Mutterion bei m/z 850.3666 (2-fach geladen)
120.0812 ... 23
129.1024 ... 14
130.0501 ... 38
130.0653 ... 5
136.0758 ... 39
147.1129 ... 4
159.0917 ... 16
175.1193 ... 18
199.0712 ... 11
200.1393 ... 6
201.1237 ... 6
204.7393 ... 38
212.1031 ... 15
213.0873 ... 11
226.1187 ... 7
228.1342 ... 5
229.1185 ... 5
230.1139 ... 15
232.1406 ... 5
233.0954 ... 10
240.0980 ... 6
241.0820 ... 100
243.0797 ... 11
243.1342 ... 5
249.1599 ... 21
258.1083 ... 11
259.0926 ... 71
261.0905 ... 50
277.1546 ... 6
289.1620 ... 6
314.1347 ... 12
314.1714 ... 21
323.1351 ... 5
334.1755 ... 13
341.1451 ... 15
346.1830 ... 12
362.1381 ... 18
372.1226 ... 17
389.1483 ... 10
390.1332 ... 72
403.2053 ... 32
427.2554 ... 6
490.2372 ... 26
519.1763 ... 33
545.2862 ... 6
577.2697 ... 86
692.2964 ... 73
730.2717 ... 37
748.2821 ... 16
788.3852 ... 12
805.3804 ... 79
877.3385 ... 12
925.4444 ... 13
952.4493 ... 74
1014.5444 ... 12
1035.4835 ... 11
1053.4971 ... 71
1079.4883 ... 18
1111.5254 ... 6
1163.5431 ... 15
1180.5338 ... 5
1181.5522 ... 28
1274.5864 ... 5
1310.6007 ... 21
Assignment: [Acetyl]-SEMEQTFLDSSGGGGR (prob. 99%)
Modifications: acetylation on the N-terminus
Theoretical neutral mass: 1698.7155 Da
Precursor error: +1.8 ppm
Share of listed intensity explained: 77%
Neutral mass: 1698.719 Da
Fragment assignments:
y1+ 175.1193
y2+ 232.1406
y3+ 289.1620
y4+ 346.1830
y5+ 403.2053
y6+ 490.2372
y7+ 577.2697
y8+ 692.2964
y9+ 805.3804
y10+ 952.4493
y11+ 1053.4971
y12+ 1181.5522
y13+ 1310.6007
b1+ 130.0501
b2+ 259.0926
b3+ 390.1332
b4+ 519.1763
b6+ 748.2821
y11-H2O+ 1035.4835
y12-H2O+ 1163.5431
b2-H2O+ 241.0820
b3-H2O+ 372.1226
b6-H2O+ 730.2717
b7-H2O+ 877.3385
a3+ 362.1381
LD-CO internal 201.1237
QT-H2O internal 212.1031
LD internal 229.1185
QT internal 230.1139
EM-CO internal 233.0954
EQ-H2O internal 240.0980
EM-H2O internal 243.0797
EQ internal 258.1083
EM internal 261.0905
MEQ internal 389.1483
Imm-F 120.0812

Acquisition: The sample was digested using trypsin. Data acquired on Q Exactive.